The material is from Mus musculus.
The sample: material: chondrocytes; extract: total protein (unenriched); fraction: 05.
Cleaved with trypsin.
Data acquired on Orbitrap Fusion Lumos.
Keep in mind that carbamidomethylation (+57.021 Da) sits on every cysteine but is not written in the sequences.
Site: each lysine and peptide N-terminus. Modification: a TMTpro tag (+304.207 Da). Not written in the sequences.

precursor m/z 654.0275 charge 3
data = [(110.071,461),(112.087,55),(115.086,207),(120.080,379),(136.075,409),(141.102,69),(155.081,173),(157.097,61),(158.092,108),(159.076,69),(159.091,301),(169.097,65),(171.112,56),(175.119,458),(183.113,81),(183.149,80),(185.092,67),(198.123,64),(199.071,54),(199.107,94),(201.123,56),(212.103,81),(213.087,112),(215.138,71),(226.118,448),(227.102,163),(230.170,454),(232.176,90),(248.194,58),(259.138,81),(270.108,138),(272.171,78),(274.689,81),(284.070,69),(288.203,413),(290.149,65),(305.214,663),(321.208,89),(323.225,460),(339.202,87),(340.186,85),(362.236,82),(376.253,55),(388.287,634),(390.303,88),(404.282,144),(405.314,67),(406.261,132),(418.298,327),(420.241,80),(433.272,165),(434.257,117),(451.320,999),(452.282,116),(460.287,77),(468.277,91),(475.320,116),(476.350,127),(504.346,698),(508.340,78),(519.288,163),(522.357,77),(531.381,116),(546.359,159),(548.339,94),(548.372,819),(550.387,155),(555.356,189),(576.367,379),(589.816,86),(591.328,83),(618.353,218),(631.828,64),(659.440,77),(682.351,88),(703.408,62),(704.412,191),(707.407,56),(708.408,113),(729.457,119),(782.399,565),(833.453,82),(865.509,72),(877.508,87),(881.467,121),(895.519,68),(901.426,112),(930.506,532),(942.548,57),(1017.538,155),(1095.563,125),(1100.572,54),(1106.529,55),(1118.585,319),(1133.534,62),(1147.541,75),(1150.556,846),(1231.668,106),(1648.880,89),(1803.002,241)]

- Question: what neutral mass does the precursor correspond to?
  (m/z − 1.00728) × 3 = 1959.061 Da.

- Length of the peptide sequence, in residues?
  Its length is 12 residues.

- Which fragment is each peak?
  451.320 → y1 +K
548.372 → y2 +P
274.689 → y2(2+)
865.509 → y5 +PGY
452.282 → b1 +F
782.399 → b4 +TND
881.467 → b5 +V
1095.563 → b7 +VD
120.080 → imm(F)
136.075 → imm(Y)
305.214 → intact tag

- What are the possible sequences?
  1) FTNDVVDPGYPK | 99%

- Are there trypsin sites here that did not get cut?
  No missed sites.

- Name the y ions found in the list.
  y1, y2 and y5.

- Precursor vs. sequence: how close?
  Theoretical m/z 654.0272; mass error +0.4 ppm.

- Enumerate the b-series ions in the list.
  b1, b4, b5 and b7.